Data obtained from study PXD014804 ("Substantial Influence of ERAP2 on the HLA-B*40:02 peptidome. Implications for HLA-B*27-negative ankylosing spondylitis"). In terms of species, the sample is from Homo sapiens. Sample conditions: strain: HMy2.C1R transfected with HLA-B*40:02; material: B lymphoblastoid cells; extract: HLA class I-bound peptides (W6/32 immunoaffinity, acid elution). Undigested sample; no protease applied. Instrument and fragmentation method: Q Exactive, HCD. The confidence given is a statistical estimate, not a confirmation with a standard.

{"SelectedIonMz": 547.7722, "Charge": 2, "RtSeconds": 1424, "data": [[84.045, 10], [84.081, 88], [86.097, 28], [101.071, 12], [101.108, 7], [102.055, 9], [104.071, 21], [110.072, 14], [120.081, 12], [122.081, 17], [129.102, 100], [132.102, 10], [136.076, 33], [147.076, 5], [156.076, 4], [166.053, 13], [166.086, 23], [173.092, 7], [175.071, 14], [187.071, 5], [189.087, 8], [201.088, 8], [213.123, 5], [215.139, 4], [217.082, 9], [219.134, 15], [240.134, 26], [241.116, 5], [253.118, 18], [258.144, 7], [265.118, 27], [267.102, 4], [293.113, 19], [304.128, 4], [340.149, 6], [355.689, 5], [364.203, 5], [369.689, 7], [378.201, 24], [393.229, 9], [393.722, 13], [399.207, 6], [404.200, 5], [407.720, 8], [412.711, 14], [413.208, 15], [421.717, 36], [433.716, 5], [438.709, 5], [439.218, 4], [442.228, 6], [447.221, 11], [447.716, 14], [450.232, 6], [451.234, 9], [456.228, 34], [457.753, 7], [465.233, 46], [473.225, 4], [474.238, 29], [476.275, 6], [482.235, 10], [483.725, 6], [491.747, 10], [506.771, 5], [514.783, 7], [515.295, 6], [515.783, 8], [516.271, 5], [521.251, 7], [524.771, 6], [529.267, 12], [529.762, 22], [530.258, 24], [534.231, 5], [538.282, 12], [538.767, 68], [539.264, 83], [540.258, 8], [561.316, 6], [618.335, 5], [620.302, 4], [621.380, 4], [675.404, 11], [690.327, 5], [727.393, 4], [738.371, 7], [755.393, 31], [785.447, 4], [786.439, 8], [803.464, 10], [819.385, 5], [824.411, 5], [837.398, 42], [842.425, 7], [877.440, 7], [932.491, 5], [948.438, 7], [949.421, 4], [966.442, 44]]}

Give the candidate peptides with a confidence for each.
KEFRGHSSF
Confidence in the match: very strong

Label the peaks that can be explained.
{"84.081": "imm(K-17)", "539.264": "precursor-17^2", "538.767": "precursor-18^2", "465.233": "b8^2", "966.442": "y8", "837.398": "y7", "421.717": "b7^2", "456.228": "b8-18^2", "755.393": "b6", "240.134": "b2-18", "378.201": "b6^2", "166.086": "y1", "253.118": "y2", "413.208": "b7-17^2", "412.711": "b7-18^2", "175.071": "int(SS)", "110.072": "imm(H)", "120.081": "imm(F)", "84.045": "imm(E-18)", "102.055": "imm(E)", "101.108": "a1", "842.425": "b7", "948.438": "y8-18", "369.689": "b6-17^2", "258.144": "b2", "738.371": "b6-17", "561.316": "b4", "483.725": "y8^2", "340.149": "y3", "147.076": "int(SS-28)", "819.385": "y7-18", "618.335": "b5", "241.116": "b2-17", "690.327": "y6", "824.411": "b7-18", "534.231": "y5", "727.393": "a6", "949.421": "y8-17"}
Looks chimeric with: YEQKAKESL (2+, m/z 548.29): y1 132.102, y2 219.134, b2 293.113, b5 620.302, y6 675.404, y7 803.464, b7 877.440